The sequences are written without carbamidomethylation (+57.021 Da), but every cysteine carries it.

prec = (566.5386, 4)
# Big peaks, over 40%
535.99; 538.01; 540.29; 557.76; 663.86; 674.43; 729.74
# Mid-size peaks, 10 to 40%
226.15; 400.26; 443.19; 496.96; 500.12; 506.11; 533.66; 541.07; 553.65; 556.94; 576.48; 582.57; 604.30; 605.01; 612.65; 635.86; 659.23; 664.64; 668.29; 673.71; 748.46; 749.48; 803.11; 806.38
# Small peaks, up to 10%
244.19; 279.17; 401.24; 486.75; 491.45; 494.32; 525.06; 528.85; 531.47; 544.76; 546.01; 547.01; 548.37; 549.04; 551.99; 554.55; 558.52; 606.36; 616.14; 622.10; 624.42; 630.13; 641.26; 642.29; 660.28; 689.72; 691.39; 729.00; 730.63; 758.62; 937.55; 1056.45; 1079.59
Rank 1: [-17.0265]-QRGPQSTDDSKLYSLTSLQR
Estimated probability: 0.90
Modified residues: cyclisation to pyroglutamate on the N-terminus | Chemical formula: C95H155N29O35 | Theoretical neutral mass: 2262.1240 Da | Mass error: +0.6 ppm | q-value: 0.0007 | Taxon: Saccharomyces cerevisiae | Observed mass: 2262.125 Da
Peak assignments: y5 (604.30), y10^2+ (605.01)

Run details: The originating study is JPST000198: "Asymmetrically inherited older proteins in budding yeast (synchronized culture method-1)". Biological source: Saccharomyces cerevisiae. Experimental condition: material: daughter cells; treatment: alpha-factor synchronization; time: one cell cycle after G1 release; fraction: fraction 9. Protease used: trypsin. The peptides were measured on LTQ Orbitrap. MS2 resolution: low (0.5 m/z tolerance).